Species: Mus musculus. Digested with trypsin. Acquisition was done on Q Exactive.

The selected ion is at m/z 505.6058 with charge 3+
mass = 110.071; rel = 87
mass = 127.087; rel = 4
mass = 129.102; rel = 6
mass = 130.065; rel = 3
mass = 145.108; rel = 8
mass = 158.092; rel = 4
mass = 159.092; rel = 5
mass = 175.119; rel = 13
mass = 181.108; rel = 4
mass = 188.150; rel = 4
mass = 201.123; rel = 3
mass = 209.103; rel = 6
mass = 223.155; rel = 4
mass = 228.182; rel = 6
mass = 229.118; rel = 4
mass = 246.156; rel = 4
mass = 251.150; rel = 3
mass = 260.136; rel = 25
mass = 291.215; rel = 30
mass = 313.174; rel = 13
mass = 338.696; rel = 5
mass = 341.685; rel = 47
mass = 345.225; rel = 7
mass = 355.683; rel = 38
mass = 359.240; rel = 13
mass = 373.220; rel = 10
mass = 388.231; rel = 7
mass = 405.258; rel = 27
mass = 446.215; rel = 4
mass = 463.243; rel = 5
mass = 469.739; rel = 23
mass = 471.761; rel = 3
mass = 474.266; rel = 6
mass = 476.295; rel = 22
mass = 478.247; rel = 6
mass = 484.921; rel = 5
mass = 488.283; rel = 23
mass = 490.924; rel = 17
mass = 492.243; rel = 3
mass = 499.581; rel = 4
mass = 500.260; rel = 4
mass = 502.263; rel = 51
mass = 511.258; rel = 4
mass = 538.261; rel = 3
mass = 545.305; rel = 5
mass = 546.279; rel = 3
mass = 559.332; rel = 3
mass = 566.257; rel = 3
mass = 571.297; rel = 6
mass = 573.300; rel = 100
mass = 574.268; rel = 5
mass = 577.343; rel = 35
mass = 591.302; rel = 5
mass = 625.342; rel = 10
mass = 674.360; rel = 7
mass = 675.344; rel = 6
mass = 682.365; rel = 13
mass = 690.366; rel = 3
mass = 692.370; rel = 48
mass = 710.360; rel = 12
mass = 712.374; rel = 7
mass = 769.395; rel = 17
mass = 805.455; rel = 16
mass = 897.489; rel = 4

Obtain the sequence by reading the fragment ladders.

The precursor is at m/z 505.6058, its charge is 3+, and its neutral mass is 1513.796 Da.

y ladder as read from the C-terminus, with water plus a proton (19.018) as the base:
y1 291.215: +272.197 = K(+144.10)
y2 405.258: +114.043 = N
y3 476.295: +71.037 = A
y4 577.343: +101.048 = T
y5 692.370: +115.027 = D
y6 805.455: +113.085 = L/I
From: last y ion; to: whole peptide (MH+); difference: 709.35 = a stretch that the mass alone does not identify

b ladder from the N-terminus, baseline proton = 1.007:
b1 260.136: +259.129 = D with the terminal +144.10
b2 373.220: +113.084 = L/I
b3 502.263: +129.043 = E
b4 573.300: +71.037 = A
b5 710.360: +137.060 = H

Matched peptide: (itraq4)-DLEAHIDTANK(itraq4). Calculated mass: 1513.798 Da. The mass differences alone cannot distinguish L from I.

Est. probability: 0.99
Peak assignments: 291.215 (y(1) +K(itraq4)), 405.258 (y(2) +N), 476.295 (y(3) +A), 577.343 (y(4) +T), 692.370 (y(5) +D), 805.455 (y(6) +I), 471.761 (y(7)(2+) +H), 260.136 (b(1) +(itraq4)-D), 373.220 (b(2) +L), 502.263 (b(3) +E), 573.300 (b(4) +A), 710.360 (b(5) +H), 355.683 (b(5)(2+)), 469.739 (b(7)(2+) +ID), 388.231 (y(2)-17), 559.332 (y(4)-18), 674.360 (y(5)-18), 675.344 (y(5)-17), 463.243 (y(7)-17(2+)), 511.258 (b(8)-18(2+)), 345.225 (a(2)), 474.266 (a(3)), 545.305 (a(4)), 682.365 (a(5)), 181.108 (internal-AH-28), 201.123 (internal-ID-28), 209.103 (internal-AH), 223.155 (internal-HI-28), 229.118 (internal-ID), 251.150 (internal-HI), 110.071 (H immonium), 145.108 (tag ion)